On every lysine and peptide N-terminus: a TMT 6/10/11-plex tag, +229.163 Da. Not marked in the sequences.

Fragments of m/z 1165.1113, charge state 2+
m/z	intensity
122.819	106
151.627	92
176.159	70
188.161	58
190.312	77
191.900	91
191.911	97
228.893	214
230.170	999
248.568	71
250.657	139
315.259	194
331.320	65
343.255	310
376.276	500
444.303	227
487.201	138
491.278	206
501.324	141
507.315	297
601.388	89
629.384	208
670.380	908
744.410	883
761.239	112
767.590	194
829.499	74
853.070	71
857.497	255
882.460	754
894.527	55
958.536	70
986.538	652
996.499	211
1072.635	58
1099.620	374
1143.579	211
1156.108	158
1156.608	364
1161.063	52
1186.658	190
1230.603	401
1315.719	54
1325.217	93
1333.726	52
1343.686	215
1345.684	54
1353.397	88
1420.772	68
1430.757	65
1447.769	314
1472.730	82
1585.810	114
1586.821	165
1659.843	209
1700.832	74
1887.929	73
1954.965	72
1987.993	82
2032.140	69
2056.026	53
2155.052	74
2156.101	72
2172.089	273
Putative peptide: LTGQDLEISFNPDYMK
ID confidence: 99%
Modified residues: only the fixed ones; Molecular formula: C99[13C]8H167N21[15N]2O32S; Theoretical neutral mass: 2328.2077 Da; Bonds covered: 14 of 15; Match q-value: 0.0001; Measured neutral mass: 2328.208 Da; Order not fixed by the main ion series: P12-D13
Peak assignments:
376.28  y1
507.32  y2
670.38  y3
882.46  y5
996.50  y6
1143.58  y7
1230.60  y8
1343.69  y9
1472.73  y10
1585.81  y11
1700.83  y12
343.26  b1
444.30  b2
501.32  b3
629.38  b4
744.41  b5
857.50  b6
986.54  b7
1099.62  b8
1186.66  b9
1333.73  b10
1447.77  b11
1659.84  b13
1315.72  b10-H2O
315.26  a1
601.39  a4
829.50  a6
958.54  a7
1156.11  precursor-H2O 2+
1156.61  precursor-NH3 2+
230.17  whole tag
1586.82  y11 isotope

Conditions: The sample originates from Lacticaseibacillus rhamnosus. The protease here was trypsin. Fragmentation type: HCD.